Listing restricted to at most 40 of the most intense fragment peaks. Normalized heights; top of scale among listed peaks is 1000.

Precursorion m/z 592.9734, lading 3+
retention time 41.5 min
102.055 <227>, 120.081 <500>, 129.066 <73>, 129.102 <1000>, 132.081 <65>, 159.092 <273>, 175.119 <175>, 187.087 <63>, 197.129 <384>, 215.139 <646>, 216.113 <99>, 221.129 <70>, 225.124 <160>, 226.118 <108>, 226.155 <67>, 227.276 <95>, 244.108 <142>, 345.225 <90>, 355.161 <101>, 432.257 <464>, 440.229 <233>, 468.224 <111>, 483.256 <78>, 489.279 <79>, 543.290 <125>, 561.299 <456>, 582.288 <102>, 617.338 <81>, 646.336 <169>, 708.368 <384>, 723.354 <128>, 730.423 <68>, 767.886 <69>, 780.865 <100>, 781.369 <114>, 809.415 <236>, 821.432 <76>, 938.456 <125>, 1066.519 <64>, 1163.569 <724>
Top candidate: ELGWKPQETFESGIR, probability 0.90
Modifications: none
Chemical formula: C80H121N21O25
Calculated monoisotopic mass: 1775.8842 Da
Explained intensity: 69%
Backbone bonds with an ion: 11 of 14
Order not shown by the fragments: E1-L2, G3-W4, G13-I14
What each peak is: [(1163.57, "y(10)"), (215.14, "a(2)"), (120.08, "imm F"), (432.26, "y(4)"), (561.30, "y(5)"), (708.37, "y(6)"), (159.09, "imm W"), (809.42, "y(7)"), (102.06, "a(1)"), (175.12, "y(1)"), (646.34, "y(11)^2"), (225.12, "b(2)-H2O"), (244.11, "int. GW"), (938.46, "y(8)"), (543.29, "y(5)-H2O"), (468.22, "b(4)-H2O"), (226.12, "int. PQ"), (582.29, "y(10)^2"), (355.16, "int. PQE"), (216.11, "int. GW-CO"), (345.23, "y(3)"), (483.26, "int. KPQE"), (821.43, "b(7)-H2O"), (767.89, "y(13)^2"), (226.16, "int. KP"), (1066.52, "y(9)")]

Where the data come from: Digestion: trypsin. Fragmentation used: HCD.